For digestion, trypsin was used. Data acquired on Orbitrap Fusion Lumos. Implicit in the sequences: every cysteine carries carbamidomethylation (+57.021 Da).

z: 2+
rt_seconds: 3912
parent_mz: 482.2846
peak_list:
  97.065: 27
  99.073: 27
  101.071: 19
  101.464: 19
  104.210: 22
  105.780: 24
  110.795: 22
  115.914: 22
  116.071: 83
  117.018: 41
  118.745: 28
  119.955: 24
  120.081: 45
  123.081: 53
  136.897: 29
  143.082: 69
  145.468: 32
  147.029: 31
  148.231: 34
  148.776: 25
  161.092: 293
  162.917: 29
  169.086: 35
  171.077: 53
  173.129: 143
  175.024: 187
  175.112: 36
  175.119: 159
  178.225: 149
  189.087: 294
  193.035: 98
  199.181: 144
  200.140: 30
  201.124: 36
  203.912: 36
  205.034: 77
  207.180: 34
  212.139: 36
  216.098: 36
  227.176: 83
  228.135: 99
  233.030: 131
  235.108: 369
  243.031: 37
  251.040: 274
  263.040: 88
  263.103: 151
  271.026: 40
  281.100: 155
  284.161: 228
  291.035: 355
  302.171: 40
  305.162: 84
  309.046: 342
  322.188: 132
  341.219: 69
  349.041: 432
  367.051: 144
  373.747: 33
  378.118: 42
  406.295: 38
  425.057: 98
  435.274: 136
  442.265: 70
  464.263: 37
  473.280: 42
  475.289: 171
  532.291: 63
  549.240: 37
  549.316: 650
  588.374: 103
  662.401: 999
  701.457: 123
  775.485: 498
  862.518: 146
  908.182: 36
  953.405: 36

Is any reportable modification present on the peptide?
Modifications to report: none.

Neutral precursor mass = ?
962.555 Da, calculated as (m/z − 1.00728) × 2.

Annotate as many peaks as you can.
175.119	y(1)
322.188	y(2)
435.274	y(3)
549.316	y(4)
662.401	y(5)
775.485	y(6)
862.518	y(7)
189.087	b(2)
302.171	b(3)
305.162	y(2)-NH3
532.291	y(4)-NH3
171.077	b(2)-H2O
284.161	b(3)-H2O
161.092	a(2)
473.280	prec-H2O(2+)
173.129	int(SI-CO)
199.181	int(II-CO)
200.140	int(IN-CO)
201.124	int(SI)
227.176	int(II)
228.135	int(IN)
341.219	int(IIN)
120.081	imm(F)

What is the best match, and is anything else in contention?
TSIINIFR, probability 0.99

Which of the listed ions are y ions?
y1, y2, y3, y4, y5, y6 and y7.